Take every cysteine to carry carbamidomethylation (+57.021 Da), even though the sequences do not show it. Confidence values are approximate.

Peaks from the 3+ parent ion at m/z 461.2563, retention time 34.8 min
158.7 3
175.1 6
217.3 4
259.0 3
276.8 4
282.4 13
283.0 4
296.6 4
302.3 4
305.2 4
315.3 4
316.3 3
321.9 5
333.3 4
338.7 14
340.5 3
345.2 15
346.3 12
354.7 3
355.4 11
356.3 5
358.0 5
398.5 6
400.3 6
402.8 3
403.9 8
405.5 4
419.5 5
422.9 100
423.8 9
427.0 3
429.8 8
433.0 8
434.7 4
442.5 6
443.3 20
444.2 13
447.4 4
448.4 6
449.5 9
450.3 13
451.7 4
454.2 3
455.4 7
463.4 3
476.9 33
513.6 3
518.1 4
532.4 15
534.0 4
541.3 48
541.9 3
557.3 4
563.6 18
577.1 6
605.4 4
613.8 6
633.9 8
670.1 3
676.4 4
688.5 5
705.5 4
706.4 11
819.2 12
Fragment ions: 175.1 = y_1, 450.3 = y_3, 563.6 = y_4, 282.4 = y_4 2+, 676.4 = y_5, 338.7 = y_5 2+, 476.9 = y_7 2+, 541.3 = y_8 2+, 605.4 = y_9 2+, 633.9 = y_10 2+, 422.9 = y_10 3+, 706.4 = b_6, 819.2 = b_7, 532.4 = y_8-H2O 2+
Peptide matches:
1) DGKEFEILKFR - 0.99
Error: +5.0 ppm; Intensity explained: 51%; Bond coverage: 8 of 10; Protein match: Exopolysaccharide biosynthesis polyprenyl glycosylphosphotransferase (C8U37_106172, A0A2T5IMJ7); Position in protein: 298-308; Protein's organism: Trichococcus patagoniensis

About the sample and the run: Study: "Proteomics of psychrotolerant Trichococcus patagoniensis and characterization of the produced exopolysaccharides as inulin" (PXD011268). Sample from Trichococcus patagoniensis. The sample: strain: DSM 18806T; material: cells; treatment: growth at 30 °C; extract: French press lysate, in-gel tryptic digest; fraction: gel slice b. Proteolysis was carried out with trypsin. Instrument used: LTQ Orbitrap. Fragmentation used: CID. Fragment tolerance: 0.5 m/z.